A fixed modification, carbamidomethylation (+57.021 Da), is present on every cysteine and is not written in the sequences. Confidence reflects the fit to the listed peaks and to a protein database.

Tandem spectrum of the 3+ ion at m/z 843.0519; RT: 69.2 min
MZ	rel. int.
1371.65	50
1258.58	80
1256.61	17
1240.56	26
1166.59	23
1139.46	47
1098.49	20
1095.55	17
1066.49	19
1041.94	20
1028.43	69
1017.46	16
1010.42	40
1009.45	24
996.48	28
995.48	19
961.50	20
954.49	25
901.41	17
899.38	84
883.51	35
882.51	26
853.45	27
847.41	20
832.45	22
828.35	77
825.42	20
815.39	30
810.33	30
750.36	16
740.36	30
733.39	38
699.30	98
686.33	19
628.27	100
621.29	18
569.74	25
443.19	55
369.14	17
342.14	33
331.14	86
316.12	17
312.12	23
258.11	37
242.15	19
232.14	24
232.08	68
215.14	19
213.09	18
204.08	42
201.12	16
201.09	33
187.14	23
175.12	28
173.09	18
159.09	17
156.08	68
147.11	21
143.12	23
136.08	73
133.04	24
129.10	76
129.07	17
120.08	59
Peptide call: SSSDILHLTCSGLQEAEAGQTGEH
Confidence in the match: near certain, 99%
Formula: C102H163N31O42S; Monoisotopic mass: 2526.1293 Da; Mass error: +1.8 ppm; Intensity explained: 51%; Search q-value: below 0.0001; From protein: SRCR domain-containing protein (A0A8P4KE18); Species: Dicentrarchus labrax; Precursor neutral mass: 2526.134 Da; Order not fixed by the main ion series: S1-H7, C10-G12, G19-Q20, G22-E23
Ions assigned:
156.08 y1
342.14 y3
443.19 y4
628.27 y6
699.30 y7
828.35 y8
899.38 y9
1028.43 y10
740.36 b7
853.45 b8
954.49 b9
1258.58 b12
1371.65 b13
686.33 b13(2+)
750.36 b14(2+)
810.33 y8-H2O
1010.42 y10-H2O
1139.46 y11-NH3
569.74 y11-H2O(2+)
1240.56 b12-H2O
129.07 int AG
173.09 int EA-CO
187.14 int LT-CO
201.09 int EA
215.14 int LT
242.15 int LQ
133.04 Imm-C(cam)

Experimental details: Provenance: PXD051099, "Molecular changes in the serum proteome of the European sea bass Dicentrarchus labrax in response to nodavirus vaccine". The material is from Dicentrarchus labrax. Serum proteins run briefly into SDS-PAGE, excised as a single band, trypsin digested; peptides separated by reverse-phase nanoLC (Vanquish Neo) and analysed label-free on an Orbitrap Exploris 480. Sample conditions: material: blood serum. Proteins were cut into peptides with trypsin. Instrument = Orbitrap Exploris 480.